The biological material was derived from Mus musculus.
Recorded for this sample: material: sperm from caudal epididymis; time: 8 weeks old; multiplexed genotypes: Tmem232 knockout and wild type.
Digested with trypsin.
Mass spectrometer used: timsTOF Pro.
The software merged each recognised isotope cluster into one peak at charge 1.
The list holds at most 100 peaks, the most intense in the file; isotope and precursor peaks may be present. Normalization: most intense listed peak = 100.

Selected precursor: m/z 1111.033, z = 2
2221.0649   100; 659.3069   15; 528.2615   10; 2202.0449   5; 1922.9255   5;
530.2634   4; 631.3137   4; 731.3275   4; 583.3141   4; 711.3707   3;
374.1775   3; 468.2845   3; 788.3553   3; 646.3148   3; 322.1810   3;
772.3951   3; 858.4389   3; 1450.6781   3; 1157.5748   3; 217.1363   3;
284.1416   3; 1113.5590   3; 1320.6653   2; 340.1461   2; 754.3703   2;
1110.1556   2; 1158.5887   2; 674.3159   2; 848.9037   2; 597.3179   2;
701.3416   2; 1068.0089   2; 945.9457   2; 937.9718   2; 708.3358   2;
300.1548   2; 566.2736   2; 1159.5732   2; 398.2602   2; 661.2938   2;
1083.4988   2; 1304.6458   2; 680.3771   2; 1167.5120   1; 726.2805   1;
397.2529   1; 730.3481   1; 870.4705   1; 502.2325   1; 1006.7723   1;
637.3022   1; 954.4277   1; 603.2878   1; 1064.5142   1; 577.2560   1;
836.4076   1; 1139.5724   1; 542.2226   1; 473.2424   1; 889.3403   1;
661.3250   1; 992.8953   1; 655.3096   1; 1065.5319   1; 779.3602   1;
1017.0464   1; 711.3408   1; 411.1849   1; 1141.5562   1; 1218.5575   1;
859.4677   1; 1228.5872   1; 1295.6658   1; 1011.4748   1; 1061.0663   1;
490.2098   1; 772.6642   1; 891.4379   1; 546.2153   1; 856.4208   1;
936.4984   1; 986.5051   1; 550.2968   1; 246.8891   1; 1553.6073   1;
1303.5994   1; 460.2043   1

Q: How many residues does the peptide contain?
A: Peptide length = 19 residues.

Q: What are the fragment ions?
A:
b3: 300.1548
y3: 397.2529
y4: 468.2845
int LDML: 473.2424
b5: 528.2615
y5: 583.3141
b6: 659.3069
y6: 711.3707
b7-H2O: 754.3703
b7: 772.3951
y7: 858.4389
y8: 986.5051
b9: 1064.5142
y9-NH3: 1083.4988
y10-H2O: 1139.5724
y10: 1157.5748
b11-NH3: 1218.5575
y11-NH3: 1303.5994

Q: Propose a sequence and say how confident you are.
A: AVELDMLEYGNQFQDALHK
Chance of being right: 99%

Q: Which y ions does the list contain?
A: y3, y4, y5, y6, y7, y8 and y10.

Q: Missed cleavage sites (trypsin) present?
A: No.

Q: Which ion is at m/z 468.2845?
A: m/z: 468.2845 | Ion: y4 | Description: the last 4 residues (ALHK), charge 1+